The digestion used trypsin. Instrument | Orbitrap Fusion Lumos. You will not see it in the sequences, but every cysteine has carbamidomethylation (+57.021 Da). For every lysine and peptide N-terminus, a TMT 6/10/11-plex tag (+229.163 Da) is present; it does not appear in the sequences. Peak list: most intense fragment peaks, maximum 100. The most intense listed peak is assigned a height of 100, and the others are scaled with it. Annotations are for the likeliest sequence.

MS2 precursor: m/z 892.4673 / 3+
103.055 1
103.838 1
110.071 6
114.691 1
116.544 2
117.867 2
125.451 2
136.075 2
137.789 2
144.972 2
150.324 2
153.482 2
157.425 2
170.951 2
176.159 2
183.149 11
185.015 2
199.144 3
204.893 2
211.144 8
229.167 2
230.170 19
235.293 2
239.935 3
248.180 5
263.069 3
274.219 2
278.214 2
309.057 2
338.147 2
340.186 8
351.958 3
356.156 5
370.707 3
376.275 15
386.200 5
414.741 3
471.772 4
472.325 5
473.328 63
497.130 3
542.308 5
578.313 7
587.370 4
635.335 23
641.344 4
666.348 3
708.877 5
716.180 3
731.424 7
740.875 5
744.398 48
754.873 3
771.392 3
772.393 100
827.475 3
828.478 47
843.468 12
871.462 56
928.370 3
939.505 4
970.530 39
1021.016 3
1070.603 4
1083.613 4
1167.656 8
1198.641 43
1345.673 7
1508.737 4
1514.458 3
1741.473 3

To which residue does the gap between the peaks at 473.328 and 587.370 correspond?
A gap of 114.042 fits asparagine (N), residue mass 114.043.

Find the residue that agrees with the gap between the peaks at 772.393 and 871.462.
The residue mass of valine (V) is 99.068, which matches the gap of 99.069.

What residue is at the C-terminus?
K, that is, lysine.

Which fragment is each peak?
y1 +K (376.275), y2 +P (473.328), y3 +N (587.370), y5 +GS (731.424), y6 +P (828.478), y6^2 (414.741), y8 +LE (1070.603), y9 +P (1167.656), b3 +GQY (578.313), b4 +G (635.335), b5 +H (772.393), b6 +V (871.462), b7 +V (970.530), b8 +I (1083.613), b8^2 (542.308), b9 +D (1198.641), b10 +M(ox) (1345.673), b11 +Y (1508.737), b11^2 (754.873), y7-H2O (939.505), a5 (744.398), a6 (843.468), PL-CO internal (183.149), VV internal (199.144), PL internal (211.144), DM(ox) internal (263.069), PLE internal (340.186), PGSN internal (356.156), imm H (110.071), imm Y (136.075), cleaved tag (230.170)

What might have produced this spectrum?
  GQYGHVVIDM(ox)YPLEPGSNPK (99%)